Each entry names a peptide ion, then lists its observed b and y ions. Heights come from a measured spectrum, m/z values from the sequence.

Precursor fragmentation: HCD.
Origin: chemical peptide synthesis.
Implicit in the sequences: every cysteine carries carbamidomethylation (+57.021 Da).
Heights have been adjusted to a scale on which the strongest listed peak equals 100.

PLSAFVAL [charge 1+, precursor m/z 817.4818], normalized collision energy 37
211.144 61 b2
298.176 95 b3
369.213 100 b4
516.282 84 b5
615.350 28 b6

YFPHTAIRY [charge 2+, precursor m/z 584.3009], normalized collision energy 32
182.081 17 y1
311.139 15 b2
380.709 61 y6^2
429.235 85 y7^2
493.764 3 b8^2
502.769 9 y8^2
522.303 16 y4
623.351 80 y5
760.410 31 y6
857.463 100 y7

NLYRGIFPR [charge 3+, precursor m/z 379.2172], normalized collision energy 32
136.589 3 y2^2
175.119 31 y1
210.124 4 y3^2
228.134 4 b2
272.172 70 y2
373.227 19 y6^2
419.240 40 y3
454.759 100 y7^2
511.301 27 y8^2
532.324 4 y4
589.346 24 y5
604.320 2 b5